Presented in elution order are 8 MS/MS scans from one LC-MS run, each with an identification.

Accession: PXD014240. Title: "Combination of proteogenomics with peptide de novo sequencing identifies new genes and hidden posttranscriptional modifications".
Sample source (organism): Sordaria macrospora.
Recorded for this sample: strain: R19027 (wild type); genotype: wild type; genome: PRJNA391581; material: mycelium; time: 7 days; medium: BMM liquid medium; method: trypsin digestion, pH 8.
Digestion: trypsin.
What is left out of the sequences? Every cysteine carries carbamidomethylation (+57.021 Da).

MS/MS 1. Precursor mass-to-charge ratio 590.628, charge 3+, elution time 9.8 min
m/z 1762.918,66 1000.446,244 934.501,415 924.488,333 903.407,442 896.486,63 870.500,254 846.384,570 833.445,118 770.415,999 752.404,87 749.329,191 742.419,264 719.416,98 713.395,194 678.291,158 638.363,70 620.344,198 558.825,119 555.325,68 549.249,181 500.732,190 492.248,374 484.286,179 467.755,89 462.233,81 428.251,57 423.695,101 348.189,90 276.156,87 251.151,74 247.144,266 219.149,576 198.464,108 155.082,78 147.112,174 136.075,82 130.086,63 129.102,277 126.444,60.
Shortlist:
#1 RVVEATGGPGPAEGSEEK [confident]
Calculated mass: 1768.8592 Da
Cleavages seen: 11 of 17
Observed mass: 1768.862 Da
Ions assigned:
ion	m/z
y1	147.112
y2	276.156
y5	549.249
y6	678.291
y7	749.329
y8	846.384
y8²⁺	423.695
y9	903.407
y10	1000.446
y10²⁺	500.732
b4	484.286
b5	555.325
b7	713.395
b8	770.415
b10	924.488
y1-H2O	129.102
y1-NH3	130.086
b6-H2O	638.363
b7-H2O²⁺	348.189
b8-H2O	752.404
a8	742.419
int GP	155.082

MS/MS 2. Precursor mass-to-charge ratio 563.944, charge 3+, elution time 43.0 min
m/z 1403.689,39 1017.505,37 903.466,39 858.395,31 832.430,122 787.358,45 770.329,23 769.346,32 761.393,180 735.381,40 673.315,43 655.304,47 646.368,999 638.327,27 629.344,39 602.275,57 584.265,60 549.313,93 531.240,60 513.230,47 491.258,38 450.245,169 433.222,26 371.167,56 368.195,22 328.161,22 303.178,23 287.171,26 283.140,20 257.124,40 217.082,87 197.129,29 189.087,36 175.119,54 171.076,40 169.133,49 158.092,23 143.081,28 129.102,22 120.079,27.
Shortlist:
#1 TDTGGVAANAADPVFQR [confident]
Calculated mass: 1688.8118 Da
Cleavages seen: 12 of 16
Observed mass: 1688.810 Da
Ions assigned:
ion	m/z
y1	175.119
y2	303.178
y3	450.245
y4	549.313
y5	646.368
y6	761.393
y7	832.430
y8	903.466
y9	1017.505
b2	217.082
b6	531.240
b7	602.275
b8	673.315
b9	787.358
b10	858.395
y1-NH3	158.092
y3-NH3	433.222
y5-NH3	629.344
b6-H2O	513.230
b7-H2O	584.265
b8-H2O	655.304
b9-H2O	769.346
b9-NH3	770.329
a2	189.087
int AA	143.081
int PV-CO	169.133
int PV	197.129
int AAN	257.124
int AANA	328.161
F immonium	120.079

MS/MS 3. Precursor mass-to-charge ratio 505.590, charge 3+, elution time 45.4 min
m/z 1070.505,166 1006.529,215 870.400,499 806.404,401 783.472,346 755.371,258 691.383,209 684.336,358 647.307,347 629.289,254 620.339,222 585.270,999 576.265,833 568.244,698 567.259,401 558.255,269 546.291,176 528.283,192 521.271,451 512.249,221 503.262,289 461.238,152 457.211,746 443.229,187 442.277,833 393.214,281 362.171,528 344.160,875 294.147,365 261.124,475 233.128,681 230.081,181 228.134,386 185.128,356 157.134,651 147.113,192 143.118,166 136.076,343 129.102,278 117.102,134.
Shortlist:
#1 LAPYTVDAVQYM[+15.9949]K [confident]
Calculated mass: 1513.7487 Da
Cleavages seen: 9 of 12
Observed mass: 1513.748 Da
Ions assigned:
ion	m/z
y1	147.113
y2	294.147
y3	457.211
y4	585.270
y5	684.336
y6	755.371
y7	870.400
b2	185.128
b5	546.291
y1-H2O	129.102
y3-CH4SO	393.214
y4-CH4SO	521.271
y4-H2O	567.259
y4-NH3	568.244
y5-CH4SO	620.339
y7-CH4SO	806.404
b5-H2O	528.283
a2	157.134
int PYT-H2O	344.160
int PYT	362.171
int PYTV	461.238
int PYTVD	576.265
int PYTVDA	647.307
Y immonium	136.076

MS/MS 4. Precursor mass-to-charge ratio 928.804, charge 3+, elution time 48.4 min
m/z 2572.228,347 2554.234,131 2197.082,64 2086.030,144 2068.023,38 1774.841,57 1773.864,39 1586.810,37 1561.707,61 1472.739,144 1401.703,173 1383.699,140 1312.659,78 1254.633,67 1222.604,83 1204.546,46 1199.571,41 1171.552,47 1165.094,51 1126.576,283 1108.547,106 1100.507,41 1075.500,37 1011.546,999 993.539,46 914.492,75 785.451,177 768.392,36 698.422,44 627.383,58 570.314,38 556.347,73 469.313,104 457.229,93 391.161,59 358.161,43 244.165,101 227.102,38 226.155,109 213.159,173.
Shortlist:
#1 LVEDLEEENKLAFQDPESAASPKPK [confident]
Calculated mass: 2783.3865 Da
Cleavages seen: 17 of 24
Observed mass: 2783.390 Da
Ions assigned:
ion	m/z
y2	244.165
y4	469.313
y5	556.347
y6	627.383
y7	698.422
y8	785.451
y9	914.492
y10	1011.546
y11	1126.576
y12	1254.633
y13	1401.703
y14	1472.739
y19	2086.030
y23	2572.228
b2	213.159
b4	457.229
b5	570.314
b10	1199.571
b11	1312.659
b12	1383.699
b15	1773.864
y2-H2O	226.155
y10-H2O	993.539
y11-H2O	1108.547
y19-H2O	2068.023
y20-H2O	2197.082
y23-H2O	2554.234
int PE	227.102
int EDL	358.161
int FQD	391.161

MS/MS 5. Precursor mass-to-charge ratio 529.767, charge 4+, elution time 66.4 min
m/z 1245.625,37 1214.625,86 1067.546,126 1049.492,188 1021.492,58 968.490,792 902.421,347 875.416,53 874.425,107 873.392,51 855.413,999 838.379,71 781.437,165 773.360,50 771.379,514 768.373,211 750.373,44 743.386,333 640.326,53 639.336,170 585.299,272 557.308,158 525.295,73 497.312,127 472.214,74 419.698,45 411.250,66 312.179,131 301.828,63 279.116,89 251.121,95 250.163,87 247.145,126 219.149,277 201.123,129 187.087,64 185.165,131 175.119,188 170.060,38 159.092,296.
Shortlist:
#1 ADRELWMFVLSENNVHR [confident]
Calculated mass: 2115.0320 Da
Cleavages seen: 13 of 16
Observed mass: 2115.039 Da
Ions assigned:
ion	m/z
y1	175.119
y2	312.179
y3	411.250
y4	525.295
y5	639.336
y6	768.373
y7	855.413
y8	968.490
y9	1067.546
y10	1214.625
b4	472.214
b5	585.299
b6	771.379
b7	902.421
b8	1049.492
y6-H2O	750.373
y7-NH3	838.379
y7-NH3²⁺	419.698
a5	557.308
a6	743.386
a7	874.425
a8	1021.492
int LS	201.123
int FV-CO	219.149
int FV	247.145
int MF-CO	251.121
int MF	279.116
W immonium	159.092

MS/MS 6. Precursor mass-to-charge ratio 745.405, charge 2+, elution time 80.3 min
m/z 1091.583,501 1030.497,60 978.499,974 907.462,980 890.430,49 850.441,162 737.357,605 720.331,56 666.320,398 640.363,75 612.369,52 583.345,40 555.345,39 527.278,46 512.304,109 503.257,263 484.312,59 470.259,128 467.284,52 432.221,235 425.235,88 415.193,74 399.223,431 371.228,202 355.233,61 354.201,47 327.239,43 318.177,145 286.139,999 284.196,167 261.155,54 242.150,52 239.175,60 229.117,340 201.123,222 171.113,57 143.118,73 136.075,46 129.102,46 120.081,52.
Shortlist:
#1 DLGLLAGIAYANGGGK [confident]
Calculated mass: 1488.7936 Da
Cleavages seen: 12 of 15
Observed mass: 1488.795 Da
Ions assigned:
ion	m/z
y3	261.155
y4	318.177
y5	432.221
y6	503.257
y7	666.320
y8	737.357
y9	850.441
y10	907.462
y11	978.499
y12	1091.583
b2	229.117
b3	286.139
b4	399.223
b5	512.304
b6	583.345
b7	640.363
y1-H2O	129.102
y5-NH3	415.193
y8-NH3	720.331
y10-NH3	890.430
a2	201.123
a4	371.228
a5	484.312
a7	612.369
int LG-CO	143.118
int LG	171.113
int LAG	242.150
int LGL	284.196
int GLLA	355.233
Y immonium	136.075

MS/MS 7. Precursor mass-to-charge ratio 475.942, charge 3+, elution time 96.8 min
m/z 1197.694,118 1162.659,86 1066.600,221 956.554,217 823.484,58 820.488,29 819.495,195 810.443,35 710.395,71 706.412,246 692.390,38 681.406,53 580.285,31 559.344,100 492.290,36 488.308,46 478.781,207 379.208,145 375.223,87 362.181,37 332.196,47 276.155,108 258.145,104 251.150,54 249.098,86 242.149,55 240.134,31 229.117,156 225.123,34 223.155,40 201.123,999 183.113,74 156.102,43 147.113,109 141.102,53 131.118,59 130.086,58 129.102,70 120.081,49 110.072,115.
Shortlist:
#1 DLLQHLFALVEK [confident]
Calculated mass: 1424.8028 Da
Cleavages seen: 9 of 11
Observed mass: 1424.804 Da
Ions assigned:
ion	m/z
y1	147.113
y2	276.155
y3	375.223
y4	488.308
y5	559.344
y6	706.412
y7	819.495
y8	956.554
y8²⁺	478.781
y10	1197.694
b2	229.117
y1-H2O	129.102
y1-NH3	130.086
y2-H2O	258.145
y9-H2O	1066.600
a2	201.123
int HL-CO	223.155
int LQ	242.149
int HL	251.150
int LFA	332.196
int LQH	379.208
int LLQH	492.290
H immonium	110.072
F immonium	120.081

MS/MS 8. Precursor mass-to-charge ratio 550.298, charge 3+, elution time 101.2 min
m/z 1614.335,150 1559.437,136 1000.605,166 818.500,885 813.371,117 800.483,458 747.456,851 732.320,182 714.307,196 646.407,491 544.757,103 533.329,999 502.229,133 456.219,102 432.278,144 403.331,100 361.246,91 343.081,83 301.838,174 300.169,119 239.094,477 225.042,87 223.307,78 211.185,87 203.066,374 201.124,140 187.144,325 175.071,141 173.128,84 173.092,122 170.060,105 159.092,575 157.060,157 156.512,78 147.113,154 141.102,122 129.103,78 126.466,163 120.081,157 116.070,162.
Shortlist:
#1 SDLWETVATITATIK [confident]
Calculated mass: 1647.8720 Da
Cleavages seen: 10 of 14
Observed mass: 1647.872 Da
Ions assigned:
ion	m/z
y1	147.113
y3	361.246
y4	432.278
y5	533.329
y6	646.407
y7	747.456
y8	818.500
b2	203.066
b4	502.229
b6	732.320
y1-H2O	129.103
y8-H2O	800.483
y10-H2O	1000.605
b6-H2O	714.307
b7-H2O	813.371
a2	175.071
int AT	173.092
int TV-CO	173.128
int TV	201.124
int LW	300.169
W immonium	159.092